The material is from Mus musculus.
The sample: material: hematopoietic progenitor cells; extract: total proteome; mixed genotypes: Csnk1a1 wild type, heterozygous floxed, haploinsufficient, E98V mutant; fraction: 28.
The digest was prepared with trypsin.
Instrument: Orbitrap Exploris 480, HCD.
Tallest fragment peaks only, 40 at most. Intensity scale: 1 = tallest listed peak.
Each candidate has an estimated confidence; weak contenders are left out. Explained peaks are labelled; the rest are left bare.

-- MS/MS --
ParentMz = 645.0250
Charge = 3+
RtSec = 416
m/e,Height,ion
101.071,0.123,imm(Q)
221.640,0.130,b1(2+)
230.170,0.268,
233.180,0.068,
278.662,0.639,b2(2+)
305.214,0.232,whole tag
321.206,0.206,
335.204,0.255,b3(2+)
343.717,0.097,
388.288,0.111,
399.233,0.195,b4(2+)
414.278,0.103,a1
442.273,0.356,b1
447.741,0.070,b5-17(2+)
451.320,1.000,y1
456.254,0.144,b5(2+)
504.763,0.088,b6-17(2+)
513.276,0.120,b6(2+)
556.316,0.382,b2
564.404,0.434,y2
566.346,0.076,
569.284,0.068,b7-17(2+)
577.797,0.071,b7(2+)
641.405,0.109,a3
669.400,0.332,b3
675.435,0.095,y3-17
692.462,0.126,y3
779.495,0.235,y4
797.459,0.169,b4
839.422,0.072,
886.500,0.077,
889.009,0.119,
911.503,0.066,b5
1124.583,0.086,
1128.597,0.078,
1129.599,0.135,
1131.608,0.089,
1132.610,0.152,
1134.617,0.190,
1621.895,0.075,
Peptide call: (+304.21)-HNLQNNESQLK(+304.21)
How sure: good, 90%
Modifications: a TMTpro tag on the N-terminus and a TMTpro tag on K11 | Molecular formula: C70[13C]14H139N21[15N]4O26 | Calculated mass: 1932.0674 Da | Matched intensity: 74% | Bonds covered: 10 of 10 | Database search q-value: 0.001 | Protein's organism: Mus musculus